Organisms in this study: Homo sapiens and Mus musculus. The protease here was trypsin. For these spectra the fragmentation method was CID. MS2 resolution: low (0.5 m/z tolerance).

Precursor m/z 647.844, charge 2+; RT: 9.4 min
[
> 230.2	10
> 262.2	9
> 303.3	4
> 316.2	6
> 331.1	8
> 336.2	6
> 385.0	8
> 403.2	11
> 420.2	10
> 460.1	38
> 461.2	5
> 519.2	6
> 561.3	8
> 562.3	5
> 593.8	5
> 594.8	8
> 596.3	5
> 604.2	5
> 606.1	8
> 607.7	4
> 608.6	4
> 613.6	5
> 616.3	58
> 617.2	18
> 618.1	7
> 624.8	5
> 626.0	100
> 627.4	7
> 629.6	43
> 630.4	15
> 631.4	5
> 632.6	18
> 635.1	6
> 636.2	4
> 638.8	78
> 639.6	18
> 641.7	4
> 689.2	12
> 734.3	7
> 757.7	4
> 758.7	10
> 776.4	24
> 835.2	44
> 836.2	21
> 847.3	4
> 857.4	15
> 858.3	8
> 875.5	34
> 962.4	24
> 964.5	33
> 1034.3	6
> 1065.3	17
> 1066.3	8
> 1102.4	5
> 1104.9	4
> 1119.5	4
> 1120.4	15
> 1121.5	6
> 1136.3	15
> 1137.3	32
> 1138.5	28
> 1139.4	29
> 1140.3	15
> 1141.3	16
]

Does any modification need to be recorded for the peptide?
Yes, it bears a TMT 6/10/11-plex tag on the N-terminus.

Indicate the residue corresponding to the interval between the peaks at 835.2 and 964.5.
Difference 129.3, in line with glutamate (E) (residue mass 129.0).

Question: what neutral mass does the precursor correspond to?
Applying (m/z − 1.00728) × 2 yields 1293.673 Da.

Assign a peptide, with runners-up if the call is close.
[TMT6plex]-TETQSVSGTR (near certain, 99%)

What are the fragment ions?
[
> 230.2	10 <n/a>
> 262.2	9 <n/a>
> 303.3	4 <n/a>
> 316.2	6 <y3-NH3>
> 331.1	8 <b1>
> 336.2	6 <n/a>
> 385.0	8 <n/a>
> 403.2	11 <y4-NH3>
> 420.2	10 <y4>
> 460.1	38 <b2>
> 461.2	5 <b2 13C>
> 519.2	6 <y5>
> 561.3	8 <b3>
> 562.3	5 <n/a>
> 593.8	5 <n/a>
> 594.8	8 <n/a>
> 596.3	5 <n/a>
> 604.2	5 <n/a>
> 606.1	8 <y6>
> 607.7	4 <n/a>
> 608.6	4 <n/a>
> 613.6	5 <n/a>
> 616.3	58 <n/a>
> 617.2	18 <n/a>
> 618.1	7 <n/a>
> 624.8	5 <n/a>
> 626.0	100 <n/a>
> 627.4	7 <n/a>
> 629.6	43 <n/a>
> 630.4	15 <n/a>
> 631.4	5 <n/a>
> 632.6	18 <n/a>
> 635.1	6 <n/a>
> 636.2	4 <n/a>
> 638.8	78 <precursor-H2O^2>
> 639.6	18 <n/a>
> 641.7	4 <n/a>
> 689.2	12 <b4>
> 734.3	7 <y7>
> 757.7	4 <n/a>
> 758.7	10 <n/a>
> 776.4	24 <b5>
> 835.2	44 <y8>
> 836.2	21 <y8 13C>
> 847.3	4 <a6>
> 857.4	15 <b6-H2O>
> 858.3	8 <n/a>
> 875.5	34 <b6>
> 962.4	24 <b7>
> 964.5	33 <y9>
> 1034.3	6 <n/a>
> 1065.3	17 <n/a>
> 1066.3	8 <n/a>
> 1102.4	5 <b9-H2O>
> 1104.9	4 <n/a>
> 1119.5	4 <n/a>
> 1120.4	15 <b9>
> 1121.5	6 <b9 13C>
> 1136.3	15 <n/a>
> 1137.3	32 <n/a>
> 1138.5	28 <n/a>
> 1139.4	29 <n/a>
> 1140.3	15 <n/a>
> 1141.3	16 <n/a>
]

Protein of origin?
G-protein coupled receptor-associated sorting protein 2 (Gprasp2, Q8BUY8, Mus musculus), residues 66 to 75.

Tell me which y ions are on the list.
y4, y5, y6, y7, y8 and y9.

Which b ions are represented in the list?
b1, b2, b3, b4, b5, b6, b7 and b9.